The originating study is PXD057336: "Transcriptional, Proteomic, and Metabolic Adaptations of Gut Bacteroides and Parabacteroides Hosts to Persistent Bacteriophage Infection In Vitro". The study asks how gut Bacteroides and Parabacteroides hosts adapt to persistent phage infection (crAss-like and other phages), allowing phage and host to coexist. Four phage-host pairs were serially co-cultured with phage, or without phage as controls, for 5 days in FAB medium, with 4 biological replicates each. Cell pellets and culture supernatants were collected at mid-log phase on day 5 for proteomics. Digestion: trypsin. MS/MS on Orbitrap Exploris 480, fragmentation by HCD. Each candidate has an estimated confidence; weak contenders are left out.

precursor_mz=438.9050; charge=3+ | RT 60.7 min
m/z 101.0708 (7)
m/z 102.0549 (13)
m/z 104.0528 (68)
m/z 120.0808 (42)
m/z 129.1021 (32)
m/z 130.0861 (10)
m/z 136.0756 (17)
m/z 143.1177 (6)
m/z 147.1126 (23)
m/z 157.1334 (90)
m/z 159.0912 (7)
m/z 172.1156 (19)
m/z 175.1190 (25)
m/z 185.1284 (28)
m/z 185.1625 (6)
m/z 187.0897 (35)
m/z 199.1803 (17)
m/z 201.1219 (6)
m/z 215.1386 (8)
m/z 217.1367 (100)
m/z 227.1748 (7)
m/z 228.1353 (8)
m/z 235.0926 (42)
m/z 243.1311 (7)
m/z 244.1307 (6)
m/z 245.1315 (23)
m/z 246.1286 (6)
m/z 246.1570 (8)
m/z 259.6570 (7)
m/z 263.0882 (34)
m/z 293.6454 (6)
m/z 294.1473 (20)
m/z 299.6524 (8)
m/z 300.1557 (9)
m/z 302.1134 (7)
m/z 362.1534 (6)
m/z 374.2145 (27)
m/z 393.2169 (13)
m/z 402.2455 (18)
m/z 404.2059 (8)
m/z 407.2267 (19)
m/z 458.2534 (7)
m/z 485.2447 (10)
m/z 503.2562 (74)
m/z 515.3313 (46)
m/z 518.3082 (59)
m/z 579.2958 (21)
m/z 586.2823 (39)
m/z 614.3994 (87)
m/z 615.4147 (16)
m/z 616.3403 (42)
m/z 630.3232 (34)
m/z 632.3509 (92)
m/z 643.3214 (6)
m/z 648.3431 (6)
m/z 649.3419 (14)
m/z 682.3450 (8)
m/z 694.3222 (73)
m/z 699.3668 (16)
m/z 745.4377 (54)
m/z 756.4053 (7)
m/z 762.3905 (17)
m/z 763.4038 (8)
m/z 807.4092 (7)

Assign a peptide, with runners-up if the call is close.
DKVQDLLEQAR, 99%

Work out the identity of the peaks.
- immonium Q, 101.07
- immonium E, 102.05
- y1, 175.12
- b2, 244.13
- y2, 246.16
- b5²⁺, 293.65
- y3, 374.21
- y4-H2O, 485.24
- y4, 503.26
- b5, 586.28
- y5, 616.34
- b6-NH3, 682.35
- b6, 699.37
Apparently also in the isolation window: ALDWVM(+15.99)K, charge 2, m/z 439.73; its peaks: y1 147.11, b2 185.13, y2 294.15, b3 300.16, y3 393.22, y4 579.30, y5 694.32, y6 807.41